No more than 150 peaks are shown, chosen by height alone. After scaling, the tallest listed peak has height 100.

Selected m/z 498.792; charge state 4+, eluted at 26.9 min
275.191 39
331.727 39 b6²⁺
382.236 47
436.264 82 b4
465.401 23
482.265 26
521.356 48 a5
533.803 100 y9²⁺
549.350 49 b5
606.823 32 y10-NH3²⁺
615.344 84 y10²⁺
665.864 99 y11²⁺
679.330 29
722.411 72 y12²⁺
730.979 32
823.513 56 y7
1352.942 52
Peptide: KVHAILTYNEANHLIKK (confidence 90%)
Monoisotopic mass: 1991.1316 Da | Matched intensity: 73% | Precursor neutral mass: 1991.139 Da | Residues whose order the peaks leave open: K1-A4, N9-E10, A11-K17

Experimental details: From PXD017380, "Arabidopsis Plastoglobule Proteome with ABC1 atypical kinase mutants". Sample: Arabidopsis thaliana. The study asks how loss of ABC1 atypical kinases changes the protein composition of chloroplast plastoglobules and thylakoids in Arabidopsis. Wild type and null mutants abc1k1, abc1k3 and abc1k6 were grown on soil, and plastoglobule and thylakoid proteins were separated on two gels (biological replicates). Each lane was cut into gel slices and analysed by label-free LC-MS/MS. Sample conditions: strain: Col-0; time: 2.5 weeks growth; medium: soil, 16 hour photoperiod. Peptides were produced with trypsin as the protease. Instrument of acquisition: Q Exactive.